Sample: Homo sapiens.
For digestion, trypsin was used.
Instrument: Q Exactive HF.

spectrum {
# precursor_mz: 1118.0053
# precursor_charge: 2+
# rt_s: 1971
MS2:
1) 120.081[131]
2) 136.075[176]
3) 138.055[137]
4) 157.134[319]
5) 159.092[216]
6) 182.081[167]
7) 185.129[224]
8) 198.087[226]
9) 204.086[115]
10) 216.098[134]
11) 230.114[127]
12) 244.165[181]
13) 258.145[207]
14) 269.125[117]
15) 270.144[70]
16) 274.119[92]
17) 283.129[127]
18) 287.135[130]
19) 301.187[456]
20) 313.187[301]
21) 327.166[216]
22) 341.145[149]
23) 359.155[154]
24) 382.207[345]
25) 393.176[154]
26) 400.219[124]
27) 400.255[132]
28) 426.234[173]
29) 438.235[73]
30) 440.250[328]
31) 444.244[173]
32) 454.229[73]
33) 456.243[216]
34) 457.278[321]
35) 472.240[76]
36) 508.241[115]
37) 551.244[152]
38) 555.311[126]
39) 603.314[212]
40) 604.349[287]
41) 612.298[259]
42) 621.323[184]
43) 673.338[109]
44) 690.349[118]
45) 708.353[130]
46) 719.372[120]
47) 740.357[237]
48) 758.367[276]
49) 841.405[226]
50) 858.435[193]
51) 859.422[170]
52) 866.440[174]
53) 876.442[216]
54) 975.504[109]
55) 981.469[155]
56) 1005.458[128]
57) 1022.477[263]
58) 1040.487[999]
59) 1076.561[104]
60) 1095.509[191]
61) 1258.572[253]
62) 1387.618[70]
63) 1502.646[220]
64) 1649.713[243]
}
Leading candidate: AIQSWFDEYNDFDFGVGPK
Posterior probability: 0.99
Close rivals: none
Mass error: +0.2 ppm; Matched intensity: 44%; Backbone bonds with an ion: 16 of 18; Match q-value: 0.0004; Source protein: Cysteine-rich secretory protein 3 (CRISP3, P54108); Observed mass: 2233.996 Da; Cleavage: one end was not made by the enzyme; Residues the ladder does not order: A1-I2, P18-K19
Assignments: 244.165 is y2, 301.187 is y3, 400.255 is y4, 457.278 is y5, 604.349 is y6, 719.372 is y7, 866.440 is y8, 981.469 is y9, 1095.509 is y10, 1258.572 is y11, 1387.618 is y12, 1502.646 is y13, 1649.713 is y14, 185.129 is b2, 313.187 is b3, 400.219 is b4, 440.250 is y5-NH3, 382.207 is b4-H2O, 157.134 is a2, 198.087 is internal QS-H2O, 216.098 is internal QS, 274.119 is internal SW, 120.081 is imm. F, 136.075 is imm. Y, 159.092 is imm. W